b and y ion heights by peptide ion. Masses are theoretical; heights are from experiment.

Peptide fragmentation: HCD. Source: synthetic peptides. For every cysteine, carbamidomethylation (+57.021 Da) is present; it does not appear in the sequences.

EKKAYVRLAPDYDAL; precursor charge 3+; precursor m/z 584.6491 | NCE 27
peak 775.404 100 b13^2+
peak 810.923 77 b14^2+
peak 132.102 48 y1
peak 636.359 39 b11^2+
peak 203.139 26 y2
peak 717.891 21 b12^2+
peak 530.319 13 b9^2+
peak 517.269 10 y9^2+
peak 1059.631 7 b9
peak 578.846 3 b10^2+
peak 258.145 2 b2
peak 318.166 2 y3
peak 386.240 2 b3
peak 457.277 2 b4
peak 620.340 1 b5

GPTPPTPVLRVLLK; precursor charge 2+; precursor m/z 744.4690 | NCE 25
peak 616.908 100 y11^2+
peak 1135.756 8 y10
peak 1232.809 7 y11
peak 671.416 6 b13^2+
peak 937.656 6 y8
peak 147.113 5 y1
peak 260.197 5 y2
peak 667.432 5 y12^2+
peak 256.129 4 b3
peak 551.282 3 b6
peak 568.382 3 y10^2+
peak 614.874 3 b12^2+
peak 1228.741 3 b12
peak 155.081 2 b2
peak 1333.857 2 y12
peak 1341.825 2 b13

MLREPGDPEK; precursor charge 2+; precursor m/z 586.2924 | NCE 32
peak 799.377 100 b7
peak 373.208 69 y3
peak 147.113 19 y1
peak 1025.472 9 b9
peak 276.155 7 y2
peak 530.276 6 b4
peak 401.233 4 b3
peak 642.309 4 y6
peak 400.192 3 b7^2+
peak 448.718 2 b8^2+
peak 513.240 2 b9^2+
peak 684.350 2 b6
peak 896.429 2 b8
peak 927.453 1 y8